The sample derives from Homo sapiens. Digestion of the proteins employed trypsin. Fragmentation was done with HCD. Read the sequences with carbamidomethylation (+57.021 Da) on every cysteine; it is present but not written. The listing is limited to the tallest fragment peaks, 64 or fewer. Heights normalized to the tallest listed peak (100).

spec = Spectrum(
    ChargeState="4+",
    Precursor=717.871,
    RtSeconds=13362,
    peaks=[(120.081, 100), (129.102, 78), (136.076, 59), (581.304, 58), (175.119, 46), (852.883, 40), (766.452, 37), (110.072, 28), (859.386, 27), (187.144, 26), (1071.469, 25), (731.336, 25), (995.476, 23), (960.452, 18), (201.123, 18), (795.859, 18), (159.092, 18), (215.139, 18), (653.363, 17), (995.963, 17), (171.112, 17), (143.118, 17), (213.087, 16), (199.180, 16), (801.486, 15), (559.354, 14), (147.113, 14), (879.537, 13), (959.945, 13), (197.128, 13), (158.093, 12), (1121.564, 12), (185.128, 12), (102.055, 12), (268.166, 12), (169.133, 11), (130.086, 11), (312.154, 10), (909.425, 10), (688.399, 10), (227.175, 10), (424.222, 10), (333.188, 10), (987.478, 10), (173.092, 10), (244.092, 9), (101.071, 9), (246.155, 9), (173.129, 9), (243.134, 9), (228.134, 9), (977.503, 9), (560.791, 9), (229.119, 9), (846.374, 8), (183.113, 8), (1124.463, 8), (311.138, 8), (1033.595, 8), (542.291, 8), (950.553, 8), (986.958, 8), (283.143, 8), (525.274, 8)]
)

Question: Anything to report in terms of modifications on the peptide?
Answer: No, none.

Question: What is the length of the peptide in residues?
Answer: A total of 24 residues.

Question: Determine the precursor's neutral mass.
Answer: Computed: 2867.455 Da. Method: (m/z − 1.00728) × 4.

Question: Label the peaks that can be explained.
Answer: imm E at 102.06, imm F at 120.08, imm Y at 136.08, y1-NH3 at 158.09, int(AT) at 173.09, y1 at 175.12, int(IA) at 185.13, int(TL-CO) at 187.14, int(TL-H2O) at 197.13, int(LI-CO) at 199.18, int(PD) at 213.09, int(TL) at 215.14, int(LI) at 227.18, int(LN) at 228.13, int(NE) at 244.09, y2 at 246.16, int(FY-CO) at 283.14, int(FY) at 311.14, int(LFY) at 424.22, y5 at 581.30, b5 at 653.36, y12++ at 731.34, b6 at 766.45, y13++ at 795.86, y14++ at 852.88, y7 at 859.39, b7 at 879.54, y15++ at 909.43, y16++ at 959.95, y16++ 13C at 960.45, y17-NH3++ at 986.96, y17++ at 995.48, b9-H2O at 1033.60, y9 at 1071.47

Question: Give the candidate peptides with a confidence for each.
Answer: KTLFYLIATLNESFRPDYDFSTAR
Estimated probability: 0.99

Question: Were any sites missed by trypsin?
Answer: 1, located after K1.

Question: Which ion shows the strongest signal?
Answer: m/z 120.081 is identified as imm F, representing the immonium ion of phenylalanine.